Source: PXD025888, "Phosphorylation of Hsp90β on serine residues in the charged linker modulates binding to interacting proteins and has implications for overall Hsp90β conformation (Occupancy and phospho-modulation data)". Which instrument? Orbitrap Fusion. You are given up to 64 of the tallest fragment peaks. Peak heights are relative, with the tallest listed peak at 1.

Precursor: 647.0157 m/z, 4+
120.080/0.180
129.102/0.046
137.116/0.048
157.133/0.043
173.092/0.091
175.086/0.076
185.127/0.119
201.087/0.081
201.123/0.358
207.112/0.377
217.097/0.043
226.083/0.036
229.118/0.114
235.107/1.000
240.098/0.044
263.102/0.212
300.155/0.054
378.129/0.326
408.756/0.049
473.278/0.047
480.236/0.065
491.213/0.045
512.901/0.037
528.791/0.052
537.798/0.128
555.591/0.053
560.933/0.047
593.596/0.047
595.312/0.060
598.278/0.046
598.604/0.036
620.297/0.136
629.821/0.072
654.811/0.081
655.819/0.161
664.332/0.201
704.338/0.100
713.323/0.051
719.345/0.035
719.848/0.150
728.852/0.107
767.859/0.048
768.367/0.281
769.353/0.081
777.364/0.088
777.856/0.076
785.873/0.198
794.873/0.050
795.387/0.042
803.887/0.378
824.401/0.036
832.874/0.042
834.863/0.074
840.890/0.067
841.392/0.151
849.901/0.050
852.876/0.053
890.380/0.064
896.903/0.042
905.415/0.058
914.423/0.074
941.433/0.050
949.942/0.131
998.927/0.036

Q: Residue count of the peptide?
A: It contains 20 residues.

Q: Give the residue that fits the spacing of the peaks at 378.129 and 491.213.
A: A difference of 113.084 is observed; it matches leucine or isoleucine (L/I), residue mass 113.084.

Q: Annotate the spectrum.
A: 235.107 -> a2; 378.129 -> b3; 263.102 -> b2; 120.080 -> immonium F; 537.798 -> y8²⁺; 185.127 -> y1; 834.863 -> y13-H3PO4²⁺; 629.821 -> y10-H3PO4²⁺; 595.312 -> y9²⁺; 300.155 -> int(DIA); 528.791 -> y8-H2O²⁺; 713.323 -> y11-H3PO4²⁺; 408.756 -> y6²⁺; 473.278 -> y7²⁺; 491.213 -> b4; 998.927 -> y16-H3PO4²⁺

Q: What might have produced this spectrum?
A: DFDIAEQNES[Phospho]S[Phospho]DEESLR[Label:13C(6)15N(4)]K[Label:13C(6)15N(2)]ER[Label:13C(6)15N(4)], 0.99

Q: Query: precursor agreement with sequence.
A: Expected m/z 647.0163; deviation -1.0 ppm.

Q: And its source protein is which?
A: DnaJ homolog subfamily C member 1 (DNAJC1, Q96KC8), residues 470 to 489.

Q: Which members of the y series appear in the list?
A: y1, y6, y7, y8 and y9.

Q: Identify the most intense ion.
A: The signal at m/z 235.107 is annotated a2: the first 2 residues (DF), charge 1+, minus CO.